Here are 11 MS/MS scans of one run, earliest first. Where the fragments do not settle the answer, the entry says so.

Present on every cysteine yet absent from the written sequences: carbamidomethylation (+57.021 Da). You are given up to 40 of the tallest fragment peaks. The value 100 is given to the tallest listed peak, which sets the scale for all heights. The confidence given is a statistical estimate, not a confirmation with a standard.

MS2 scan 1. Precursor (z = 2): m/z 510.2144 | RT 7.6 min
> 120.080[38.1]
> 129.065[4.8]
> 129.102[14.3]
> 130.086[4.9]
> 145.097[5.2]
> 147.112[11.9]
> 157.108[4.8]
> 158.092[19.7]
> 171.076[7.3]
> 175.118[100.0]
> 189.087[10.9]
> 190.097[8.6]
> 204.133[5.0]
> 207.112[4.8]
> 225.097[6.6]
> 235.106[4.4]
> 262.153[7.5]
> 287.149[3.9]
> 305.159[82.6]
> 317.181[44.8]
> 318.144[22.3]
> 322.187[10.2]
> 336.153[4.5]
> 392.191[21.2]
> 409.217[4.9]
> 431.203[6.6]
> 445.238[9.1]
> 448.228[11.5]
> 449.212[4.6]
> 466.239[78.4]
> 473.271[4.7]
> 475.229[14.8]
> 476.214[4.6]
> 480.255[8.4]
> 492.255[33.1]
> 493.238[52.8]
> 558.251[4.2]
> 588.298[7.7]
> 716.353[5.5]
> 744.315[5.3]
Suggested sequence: not identified

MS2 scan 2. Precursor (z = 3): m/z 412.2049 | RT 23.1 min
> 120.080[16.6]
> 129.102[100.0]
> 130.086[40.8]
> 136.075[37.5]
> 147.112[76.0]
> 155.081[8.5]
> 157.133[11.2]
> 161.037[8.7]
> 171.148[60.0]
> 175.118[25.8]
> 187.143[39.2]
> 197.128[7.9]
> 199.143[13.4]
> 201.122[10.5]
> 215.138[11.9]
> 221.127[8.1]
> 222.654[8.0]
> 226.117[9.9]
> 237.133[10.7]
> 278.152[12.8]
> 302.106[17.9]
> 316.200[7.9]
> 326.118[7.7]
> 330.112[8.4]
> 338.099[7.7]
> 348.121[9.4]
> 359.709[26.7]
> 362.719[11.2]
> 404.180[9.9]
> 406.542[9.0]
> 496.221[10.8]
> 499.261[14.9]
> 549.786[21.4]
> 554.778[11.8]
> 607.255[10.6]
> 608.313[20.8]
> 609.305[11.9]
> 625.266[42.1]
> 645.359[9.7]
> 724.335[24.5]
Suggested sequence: not identified

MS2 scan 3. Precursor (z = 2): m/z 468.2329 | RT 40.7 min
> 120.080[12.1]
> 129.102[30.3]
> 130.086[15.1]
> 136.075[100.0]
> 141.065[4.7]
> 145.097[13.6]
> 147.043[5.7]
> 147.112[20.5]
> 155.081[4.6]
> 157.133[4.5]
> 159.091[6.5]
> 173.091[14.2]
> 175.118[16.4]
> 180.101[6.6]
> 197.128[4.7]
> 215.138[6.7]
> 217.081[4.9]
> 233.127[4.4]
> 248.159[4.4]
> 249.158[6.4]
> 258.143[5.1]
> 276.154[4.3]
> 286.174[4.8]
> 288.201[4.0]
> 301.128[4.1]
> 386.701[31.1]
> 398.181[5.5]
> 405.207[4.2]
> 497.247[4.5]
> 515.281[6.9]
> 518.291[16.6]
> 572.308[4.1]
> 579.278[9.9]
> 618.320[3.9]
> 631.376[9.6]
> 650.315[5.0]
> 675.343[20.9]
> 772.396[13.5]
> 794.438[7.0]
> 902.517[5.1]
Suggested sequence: YPGGWVEK
Certainty: 90%
Fragment matches:
- y1-H2O, 129.102
- y1-NH3, 130.086
- Imm-Y, 136.075
- y1, 147.112
- int(PG), 155.081
- Imm-W, 159.091
- a2, 233.127
- y2-H2O, 258.143
- y2, 276.154
- int(GGW), 301.128
- y7 2+, 386.701
- int(PGGW), 398.181
- int(PGGWV), 497.247
- y5, 618.320
- y6, 675.343
- y7, 772.396

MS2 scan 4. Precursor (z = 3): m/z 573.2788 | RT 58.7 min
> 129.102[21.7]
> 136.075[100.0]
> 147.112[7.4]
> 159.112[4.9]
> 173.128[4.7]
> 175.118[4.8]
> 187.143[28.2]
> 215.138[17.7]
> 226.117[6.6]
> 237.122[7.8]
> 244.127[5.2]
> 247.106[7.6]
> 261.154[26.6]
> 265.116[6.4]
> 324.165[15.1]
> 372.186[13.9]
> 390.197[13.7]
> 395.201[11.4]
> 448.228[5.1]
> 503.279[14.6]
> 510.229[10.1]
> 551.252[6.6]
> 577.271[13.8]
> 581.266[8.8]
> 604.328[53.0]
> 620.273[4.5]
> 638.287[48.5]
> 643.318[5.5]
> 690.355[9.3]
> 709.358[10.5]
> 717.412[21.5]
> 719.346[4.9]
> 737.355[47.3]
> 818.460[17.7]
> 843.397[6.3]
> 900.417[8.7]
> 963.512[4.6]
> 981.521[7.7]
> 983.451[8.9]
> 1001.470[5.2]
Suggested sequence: NERKDAEGWETVQR
Certainty: 75%
Fragment matches:
- y1, 175.118
- b5, 643.318
- b7, 843.397
- b8, 900.417
Probable second peptide in the scan: SVHADAGVYTITLENK/3 at m/z 573.29, with y1 147.112, y2 261.154, b3 324.165, y3 390.197, b4 395.201, y4 503.279, b5 510.229, b6 581.266, y5 604.328, b7 638.287, y6 717.412, b8 737.355, y7 818.460, y8 981.521, b10 1001.470

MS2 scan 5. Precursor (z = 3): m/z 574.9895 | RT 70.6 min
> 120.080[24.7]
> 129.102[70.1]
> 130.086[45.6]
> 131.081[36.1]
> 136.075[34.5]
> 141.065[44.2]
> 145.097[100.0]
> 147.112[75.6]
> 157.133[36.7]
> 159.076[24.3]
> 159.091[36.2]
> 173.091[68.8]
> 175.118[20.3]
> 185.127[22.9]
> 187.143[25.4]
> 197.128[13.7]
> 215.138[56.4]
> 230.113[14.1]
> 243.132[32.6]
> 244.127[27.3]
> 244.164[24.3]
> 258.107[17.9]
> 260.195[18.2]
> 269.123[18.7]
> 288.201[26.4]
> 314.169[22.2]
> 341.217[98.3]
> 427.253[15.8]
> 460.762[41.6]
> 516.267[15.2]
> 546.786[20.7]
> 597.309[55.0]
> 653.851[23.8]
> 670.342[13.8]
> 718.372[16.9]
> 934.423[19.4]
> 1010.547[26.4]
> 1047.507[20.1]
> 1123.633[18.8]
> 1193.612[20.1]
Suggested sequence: not identified

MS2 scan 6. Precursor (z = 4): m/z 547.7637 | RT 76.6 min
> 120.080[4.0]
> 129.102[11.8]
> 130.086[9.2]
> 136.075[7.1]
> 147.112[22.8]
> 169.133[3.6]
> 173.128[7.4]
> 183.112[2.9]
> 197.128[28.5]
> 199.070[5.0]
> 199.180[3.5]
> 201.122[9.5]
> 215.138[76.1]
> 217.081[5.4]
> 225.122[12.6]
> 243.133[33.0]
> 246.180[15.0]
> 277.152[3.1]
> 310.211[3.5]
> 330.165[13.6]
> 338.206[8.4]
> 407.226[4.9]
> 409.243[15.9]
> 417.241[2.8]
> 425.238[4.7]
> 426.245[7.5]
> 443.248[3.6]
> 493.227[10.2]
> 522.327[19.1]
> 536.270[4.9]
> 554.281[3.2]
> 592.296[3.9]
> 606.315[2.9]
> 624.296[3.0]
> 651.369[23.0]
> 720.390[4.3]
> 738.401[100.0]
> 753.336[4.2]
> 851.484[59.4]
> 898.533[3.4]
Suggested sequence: no confident match
Seems to contain ions of: ELLSELYVK/2 at m/z 547.31, with y1 147.112, b2 243.133, y2 246.180, y3 409.243, b4 443.248, y4 522.327, y5 651.369, y6 738.401, y7 851.484

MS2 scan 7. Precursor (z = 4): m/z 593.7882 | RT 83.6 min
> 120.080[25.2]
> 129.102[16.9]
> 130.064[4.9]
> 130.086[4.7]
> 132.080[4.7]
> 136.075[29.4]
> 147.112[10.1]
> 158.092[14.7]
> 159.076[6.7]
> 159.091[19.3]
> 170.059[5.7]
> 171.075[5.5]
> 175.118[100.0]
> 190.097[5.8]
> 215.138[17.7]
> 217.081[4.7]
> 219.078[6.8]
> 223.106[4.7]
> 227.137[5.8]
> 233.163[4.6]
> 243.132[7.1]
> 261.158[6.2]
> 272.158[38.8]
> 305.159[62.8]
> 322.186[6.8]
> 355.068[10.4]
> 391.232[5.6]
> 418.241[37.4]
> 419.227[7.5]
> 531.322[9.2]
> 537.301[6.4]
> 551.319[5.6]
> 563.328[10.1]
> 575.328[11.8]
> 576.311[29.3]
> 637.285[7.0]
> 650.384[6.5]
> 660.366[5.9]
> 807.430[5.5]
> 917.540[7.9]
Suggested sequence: IEDMAMM[Oxidation]THLHEPAVLYNLK
Certainty: 30%
Other possibilities: IEDMAM[Oxidation]MTHLHEPAVLYNLK 30%; IEDM[Oxidation]AMMTHLHEPAVLYNLK 25%
The site of the modification is ambiguous.
Fragment matches, assuming the first:
- y1-H2O, 129.102
- y1-NH3, 130.086
- Imm-Y, 136.075
- y1, 147.112
- a2, 215.138
- b2, 243.132
- y4, 537.301
- y5, 650.384
- y8, 917.540

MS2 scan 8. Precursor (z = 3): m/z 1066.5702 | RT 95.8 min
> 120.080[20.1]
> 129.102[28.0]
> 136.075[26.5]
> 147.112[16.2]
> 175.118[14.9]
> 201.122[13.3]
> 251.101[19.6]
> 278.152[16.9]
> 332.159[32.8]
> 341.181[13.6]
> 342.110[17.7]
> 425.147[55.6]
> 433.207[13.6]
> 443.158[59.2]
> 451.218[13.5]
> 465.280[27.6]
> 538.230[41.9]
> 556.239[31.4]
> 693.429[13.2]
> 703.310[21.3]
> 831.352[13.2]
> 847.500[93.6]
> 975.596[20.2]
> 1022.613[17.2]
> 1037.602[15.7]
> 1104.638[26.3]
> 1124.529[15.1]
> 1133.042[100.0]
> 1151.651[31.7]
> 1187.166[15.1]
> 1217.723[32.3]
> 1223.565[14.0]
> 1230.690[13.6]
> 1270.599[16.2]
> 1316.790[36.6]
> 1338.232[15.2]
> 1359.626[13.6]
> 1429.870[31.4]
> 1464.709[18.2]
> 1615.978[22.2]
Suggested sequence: no reliable match
Seems to contain ions of: YSVTATNSAGTATENLSVIVLEKPGPPVGPVK/3 at m/z 1066.24, with y1 147.112, b2 251.101, b4 451.218, y7 693.429, y9 847.500, y10 975.596, y11 1104.638, b12 1124.529, y12 1217.723, y13 1316.790, y14 1429.870, y16 1615.978

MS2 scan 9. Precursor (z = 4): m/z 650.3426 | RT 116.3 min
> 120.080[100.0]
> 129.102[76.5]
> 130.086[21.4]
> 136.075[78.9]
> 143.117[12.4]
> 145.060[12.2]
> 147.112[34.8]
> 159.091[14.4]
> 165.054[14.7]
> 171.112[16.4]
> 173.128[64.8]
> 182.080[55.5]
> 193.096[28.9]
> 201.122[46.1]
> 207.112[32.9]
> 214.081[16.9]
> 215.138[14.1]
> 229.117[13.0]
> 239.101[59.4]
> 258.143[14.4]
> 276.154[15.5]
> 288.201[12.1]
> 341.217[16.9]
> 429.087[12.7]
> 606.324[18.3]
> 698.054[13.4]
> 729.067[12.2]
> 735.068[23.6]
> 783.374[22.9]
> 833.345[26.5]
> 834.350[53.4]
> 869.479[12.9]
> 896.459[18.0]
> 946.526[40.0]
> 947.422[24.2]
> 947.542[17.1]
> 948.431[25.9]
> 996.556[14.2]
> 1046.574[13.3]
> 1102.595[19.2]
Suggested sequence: GSSFQTVSALFRENLNKLMTNLK
Certainty: 60%
Fragment matches:
- Imm-F, 120.080
- y1-H2O, 129.102
- y1-NH3, 130.086
- b2, 145.060
- y1, 147.112
- b3-H2O, 214.081
- int(VSA), 258.143
- y5, 606.324
- y18 3+, 698.054
- y16 2+, 946.526
- y18 2+, 1046.574

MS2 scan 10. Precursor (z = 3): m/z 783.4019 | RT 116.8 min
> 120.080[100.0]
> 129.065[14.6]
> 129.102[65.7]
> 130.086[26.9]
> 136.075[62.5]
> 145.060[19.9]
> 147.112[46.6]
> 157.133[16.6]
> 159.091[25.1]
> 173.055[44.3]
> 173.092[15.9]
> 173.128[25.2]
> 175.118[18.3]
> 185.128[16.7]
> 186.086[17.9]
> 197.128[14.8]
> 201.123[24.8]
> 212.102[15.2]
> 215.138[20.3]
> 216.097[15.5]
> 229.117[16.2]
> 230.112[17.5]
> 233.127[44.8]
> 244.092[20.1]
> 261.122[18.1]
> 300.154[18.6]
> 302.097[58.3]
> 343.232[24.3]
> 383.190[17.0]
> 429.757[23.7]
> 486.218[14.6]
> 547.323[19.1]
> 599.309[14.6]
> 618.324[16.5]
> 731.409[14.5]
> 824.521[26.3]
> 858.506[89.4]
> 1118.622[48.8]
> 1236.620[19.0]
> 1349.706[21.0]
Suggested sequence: GDEIALDATISGSPYPTITWIK
Certainty: 90%
Fragment matches:
- y1-H2O, 129.102
- y1-NH3, 130.086
- Imm-Y, 136.075
- a2, 145.060
- y1, 147.112
- int(IA-CO), 157.133
- Imm-W, 159.091
- b2, 173.055
- int(AT), 173.092
- int(IS-CO), 173.128
- int(IA), 185.128
- int(TI-H2O), 197.128
- int(IS), 201.123
- int(TI), 215.138
- int(LD), 229.117
- int(PY-CO), 233.127
- int(PY), 261.122
- int(ALD), 300.154
- b3, 302.097
- y7 2+, 429.757
- b5, 486.218
- y4, 547.323
- y7, 858.506
- y9, 1118.622
- y12, 1349.706

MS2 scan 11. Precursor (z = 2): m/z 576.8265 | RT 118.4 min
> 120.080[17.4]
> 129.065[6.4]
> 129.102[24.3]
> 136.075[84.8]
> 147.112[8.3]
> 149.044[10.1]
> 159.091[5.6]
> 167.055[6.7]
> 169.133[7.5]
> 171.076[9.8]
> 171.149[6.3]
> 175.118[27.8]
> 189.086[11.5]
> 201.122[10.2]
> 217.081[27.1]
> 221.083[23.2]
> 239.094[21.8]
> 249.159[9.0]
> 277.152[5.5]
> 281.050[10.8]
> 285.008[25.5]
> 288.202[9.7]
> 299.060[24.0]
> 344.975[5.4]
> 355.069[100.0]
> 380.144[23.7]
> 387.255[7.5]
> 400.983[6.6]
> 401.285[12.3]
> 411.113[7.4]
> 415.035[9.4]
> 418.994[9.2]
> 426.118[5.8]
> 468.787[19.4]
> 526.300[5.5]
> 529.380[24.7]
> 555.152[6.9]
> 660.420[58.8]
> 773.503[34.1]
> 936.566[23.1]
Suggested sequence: no peptide assigned

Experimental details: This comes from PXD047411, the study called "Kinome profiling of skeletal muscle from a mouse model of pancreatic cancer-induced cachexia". The sample analysed here came from Mus musculus. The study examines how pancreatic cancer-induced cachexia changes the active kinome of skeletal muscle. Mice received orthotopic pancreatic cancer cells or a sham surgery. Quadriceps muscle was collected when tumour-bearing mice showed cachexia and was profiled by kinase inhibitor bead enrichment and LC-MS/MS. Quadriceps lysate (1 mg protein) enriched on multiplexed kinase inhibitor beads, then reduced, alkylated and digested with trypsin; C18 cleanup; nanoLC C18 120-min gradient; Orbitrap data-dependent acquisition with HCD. The sample: strain: C57BL/6J; material: quadriceps muscle; extract: multiplexed kinase inhibitor bead enrichment. Proteins were proteolysed with trypsin. Peptides were fragmented with HCD and the spectra were recorded on Q Exactive HF.